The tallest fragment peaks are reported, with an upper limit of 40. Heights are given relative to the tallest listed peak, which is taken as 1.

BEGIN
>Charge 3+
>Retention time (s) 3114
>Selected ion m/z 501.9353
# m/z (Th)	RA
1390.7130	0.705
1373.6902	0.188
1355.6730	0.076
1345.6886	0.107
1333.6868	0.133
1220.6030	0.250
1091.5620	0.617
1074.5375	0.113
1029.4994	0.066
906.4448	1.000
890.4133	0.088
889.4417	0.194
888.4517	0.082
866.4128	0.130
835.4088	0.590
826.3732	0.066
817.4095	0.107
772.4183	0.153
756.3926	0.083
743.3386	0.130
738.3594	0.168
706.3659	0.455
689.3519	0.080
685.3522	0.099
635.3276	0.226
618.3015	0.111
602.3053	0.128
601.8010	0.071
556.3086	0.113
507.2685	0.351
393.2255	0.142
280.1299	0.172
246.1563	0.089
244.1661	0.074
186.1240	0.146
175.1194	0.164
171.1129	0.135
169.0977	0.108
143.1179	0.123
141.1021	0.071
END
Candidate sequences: {"IGLEK[+57.0215]AEAQNFAR": "probable, 85%"}
PTMs: carbamidomethylation on K5
Chemical formula: C65H106N20O21
Precursor error: -0.0 ppm
Matched intensity: 69%
Backbone bonds with an ion: 12 of 12
Order not fixed by the main ion series: none
Annotated peaks: 906.4448 is y8, 1390.7130 is y12, 1091.5620 is y9, 835.4088 is y7, 706.3659 is y6, 507.2685 is y4, 1220.6030 is y10, 635.3276 is y5, 1373.6902 is y12-NH3, 175.1194 is y1, 393.2255 is y3, 171.1129 is b2, 1333.6868 is y11, 143.1179 is a2, 1074.5375 is y9-NH3, 618.3015 is y5-NH3, 246.1563 is y2, 601.8010 is y10-H2O++

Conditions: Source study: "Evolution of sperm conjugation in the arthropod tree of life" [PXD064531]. Experimental condition: organism: Cuerna striata; material: spermatostyles (pooled from several males); extract: SDS-PAGE gel slice, in-gel tryptic digest; fraction: gel slice 3. Cleavage enzyme: trypsin. MS/MS acquired on Orbitrap Fusion Lumos.